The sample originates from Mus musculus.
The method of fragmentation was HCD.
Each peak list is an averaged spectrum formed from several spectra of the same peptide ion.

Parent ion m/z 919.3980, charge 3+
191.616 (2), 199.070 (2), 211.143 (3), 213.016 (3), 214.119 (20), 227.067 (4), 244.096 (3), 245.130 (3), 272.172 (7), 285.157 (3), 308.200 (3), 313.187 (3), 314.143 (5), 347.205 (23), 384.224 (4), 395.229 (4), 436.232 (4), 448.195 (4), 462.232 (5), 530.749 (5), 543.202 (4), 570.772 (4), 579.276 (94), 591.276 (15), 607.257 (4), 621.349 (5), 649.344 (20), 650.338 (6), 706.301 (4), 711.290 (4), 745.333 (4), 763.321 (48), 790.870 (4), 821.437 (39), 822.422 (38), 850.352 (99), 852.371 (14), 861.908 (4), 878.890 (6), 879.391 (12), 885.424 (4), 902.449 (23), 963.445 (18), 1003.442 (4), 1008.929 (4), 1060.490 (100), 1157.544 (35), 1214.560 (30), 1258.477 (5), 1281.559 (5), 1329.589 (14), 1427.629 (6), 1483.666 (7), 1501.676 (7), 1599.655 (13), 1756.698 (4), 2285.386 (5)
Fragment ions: 347.205 is y3 +TAR, 462.232 is y4 +D, 591.276 is y5 +E, 706.301 is y6 +D, 763.321 is y7 +G, 850.352 is y8 +S, 963.445 is y9 +I, 1060.490 is y10 +P, 530.749 is y10^2, 1157.544 is y11 +P, 579.276 is y11^2, 1214.560 is y12 +G, 1329.589 is y13 +D, 878.890 is y18^2, 214.119 is b3 +AAA, 285.157 is b4 +A, 649.344 is b8, 1599.655 is b18, 570.772 is y11-NH3^2, 902.449 is b11-H3PO4, 1501.676 is b18-H3PO4, 621.349 is a8, 211.143 is int. PI, 308.200 is int. PPI, 313.187 is int. AAGL, 395.229 is int. PPIS, 543.202 is int. PGGSED, 650.338 is b8+i, 879.391 is y18^2+i
Match: AAAAGLGHPSS[+79.9663]PGGSEDGPPISGDEDTAR
ID confidence: leaning
Runners-up: AAAAGLGHPS[+79.9663]SPGGSEDGPPISGDEDTAR (doubtful)
Same sequence; the site is what is uncertain.
Protein: AT-rich interactive domain-containing protein 3A (Arid3a, Q62431); Protein's organism: Mus musculus